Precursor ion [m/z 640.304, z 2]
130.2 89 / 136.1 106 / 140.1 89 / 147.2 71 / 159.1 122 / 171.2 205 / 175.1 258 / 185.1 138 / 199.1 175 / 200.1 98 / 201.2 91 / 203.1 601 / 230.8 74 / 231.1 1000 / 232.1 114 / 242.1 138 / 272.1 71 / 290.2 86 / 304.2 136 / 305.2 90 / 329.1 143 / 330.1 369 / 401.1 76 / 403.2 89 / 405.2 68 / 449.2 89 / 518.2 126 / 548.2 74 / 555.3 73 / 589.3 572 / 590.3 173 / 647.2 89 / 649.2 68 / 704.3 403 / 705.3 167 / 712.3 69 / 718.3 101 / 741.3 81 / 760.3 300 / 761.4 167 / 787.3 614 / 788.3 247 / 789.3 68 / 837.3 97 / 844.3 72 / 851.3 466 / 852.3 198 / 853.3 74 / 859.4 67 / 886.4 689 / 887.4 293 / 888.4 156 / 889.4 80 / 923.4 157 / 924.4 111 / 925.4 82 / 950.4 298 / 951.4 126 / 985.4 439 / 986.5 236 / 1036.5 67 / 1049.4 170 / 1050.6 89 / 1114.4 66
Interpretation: TEVVM[+15.9949]DWLDR (prob. 99%)
Mods: oxidation on M5; Chemical formula: C55H86N14O19S; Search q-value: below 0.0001; Species: Trichodesmium erythraeum; Precursor neutral mass: 1278.593 Da; Order not fixed by the main ion series: T1-E2
Ions assigned:
| m/z | ion |
|---|---|
| 159.1 | imm W |
| 175.1 | y1 |
| 203.1 | a2 |
| 231.1 | b2 |
| 272.1 | y2-H2O |
| 290.2 | y2 |
| 330.1 | b3 |
| 401.1 | a4 |
| 403.2 | y3 |
| 548.2 | a5 |
| 589.3 | y4 |
| 590.3 | y4 13C |
| 704.3 | y5 |
| 705.3 | y5 13C |
| 851.3 | y6 |
| 852.3 | y6 13C |
| 859.4 | b7-H2O |
| 950.4 | y7 |
| 951.4 | y7 13C |
| 1049.4 | y8 |
| 1050.6 | y8 13C |

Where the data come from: Species: Trichodesmium erythraeum IMS101. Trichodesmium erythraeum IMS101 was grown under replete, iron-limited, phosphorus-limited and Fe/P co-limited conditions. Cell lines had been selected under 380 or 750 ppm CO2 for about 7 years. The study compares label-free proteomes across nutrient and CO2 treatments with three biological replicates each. Experimental condition: strain: IMS101. The digest was prepared with trypsin. These spectra were measured on Orbitrap Fusion. MS2 resolution: low (0.5 m/z tolerance).